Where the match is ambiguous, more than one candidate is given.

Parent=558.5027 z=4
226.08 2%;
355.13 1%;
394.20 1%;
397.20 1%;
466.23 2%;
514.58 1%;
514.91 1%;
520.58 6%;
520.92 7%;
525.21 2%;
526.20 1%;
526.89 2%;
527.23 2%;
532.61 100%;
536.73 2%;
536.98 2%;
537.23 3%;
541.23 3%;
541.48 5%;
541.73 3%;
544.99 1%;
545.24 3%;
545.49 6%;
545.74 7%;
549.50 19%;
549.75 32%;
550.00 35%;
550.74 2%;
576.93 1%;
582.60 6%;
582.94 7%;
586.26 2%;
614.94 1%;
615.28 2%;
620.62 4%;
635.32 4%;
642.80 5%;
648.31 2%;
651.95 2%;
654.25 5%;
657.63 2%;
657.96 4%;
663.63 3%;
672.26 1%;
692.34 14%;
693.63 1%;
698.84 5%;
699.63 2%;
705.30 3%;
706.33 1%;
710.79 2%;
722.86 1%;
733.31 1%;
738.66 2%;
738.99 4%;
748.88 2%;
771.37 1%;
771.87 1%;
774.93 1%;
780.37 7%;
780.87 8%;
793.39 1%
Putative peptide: QNENGEYTDHLHSASC[+57.0215]QIK - confident, 99%
PTMs: carbamidomethylation on C16 | Share of listed intensity explained: 22% | Residues the ladder does not order: Q1-N2, G5-E6, H10-H12, S13-A14, S15-K19
Matched peaks: 226.08: b2-NH3 | 355.13: b3-NH3 | 394.20: y10+++ | 397.20: y7++ | 466.23: y12+++ | 520.58: y13+++ | 520.92: y13+++ 13C | 525.21: b5-H2O | 582.60: y15+++ | 582.94: y15+++ 13C | 620.62: y16+++ | 635.32: y5 | 648.31: y11++ | 654.25: b6-H2O | 663.63: y17+++ | 672.26: b6 | 698.84: y12++ | 710.79: b12-H2O++ | 771.37: y13-H2O++ | 771.87: y13-H2O++ 13C | 780.37: y13++ | 780.87: y13++ 13C | 793.39: y7

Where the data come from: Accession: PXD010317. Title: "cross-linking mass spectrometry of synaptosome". The biological source of the sample is Mus musculus. Sample details: run type: fraction series; strain: C57BL/6; material: cerebellum; extract: synaptosome fraction; treatment: DSSO cross-linking; fraction: SCX fraction 19. The protease here was trypsin. Instrument: LTQ Orbitrap Elite, CID.